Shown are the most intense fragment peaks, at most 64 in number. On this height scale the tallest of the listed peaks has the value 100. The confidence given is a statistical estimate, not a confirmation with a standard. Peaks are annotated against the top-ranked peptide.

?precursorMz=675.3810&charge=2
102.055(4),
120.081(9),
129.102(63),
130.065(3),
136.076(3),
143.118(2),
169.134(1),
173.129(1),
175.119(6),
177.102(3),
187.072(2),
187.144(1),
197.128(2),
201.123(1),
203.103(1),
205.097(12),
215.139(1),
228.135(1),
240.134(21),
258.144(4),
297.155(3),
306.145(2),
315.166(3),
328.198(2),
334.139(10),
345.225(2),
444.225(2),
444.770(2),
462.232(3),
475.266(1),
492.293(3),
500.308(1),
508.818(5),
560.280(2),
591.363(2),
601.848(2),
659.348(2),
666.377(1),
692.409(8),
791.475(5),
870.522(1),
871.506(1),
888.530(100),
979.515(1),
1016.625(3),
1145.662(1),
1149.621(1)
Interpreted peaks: y1 175.119, y3 345.225, y4 492.293, y5 591.363, y6 692.409, y7 791.475, y8 888.530, y8^2 444.770, y9 1016.625, y9^2 508.818, y10 1145.662, y11^2 601.848, b2 205.097, b3 334.139, b4 462.232, y3-NH3 328.198, y4-NH3 475.266, y8-H2O 870.522, y8-NH3 871.506, y9-NH3^2 500.308, b4-H2O 444.225, a2 177.102, a3 306.145, precursor-H2O^2 666.377, int(PV-CO) 169.134, int(VT-CO) 173.129, int(GE) 187.072, int(PV) 197.128, int(VT) 201.123, int(EK-H2O) 240.134, int(EK) 258.144, int(GEK-H2O) 297.155, int(GEK) 315.166, Imm-E 102.055, Imm-F 120.081
Ranking: {"FGEKPVTVFGIR": "high"}
PTMs: none
Formula: C64H100N16O16
Calculated monoisotopic mass: 1348.7503 Da
Error: -2.1 ppm
Matched intensity: 75%

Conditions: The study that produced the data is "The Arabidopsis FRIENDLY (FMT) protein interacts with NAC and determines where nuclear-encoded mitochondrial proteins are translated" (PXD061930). Species: Arabidopsis thaliana. The sample: material: seedlings; time: 8 days growth, 6 h biotin labelling; medium: liquid medium; extract: streptavidin-purified biotinylated proteins, on-bead trypsin digest. The protein sample was treated with trypsin for digestion. Instrument: Q Exactive Plus.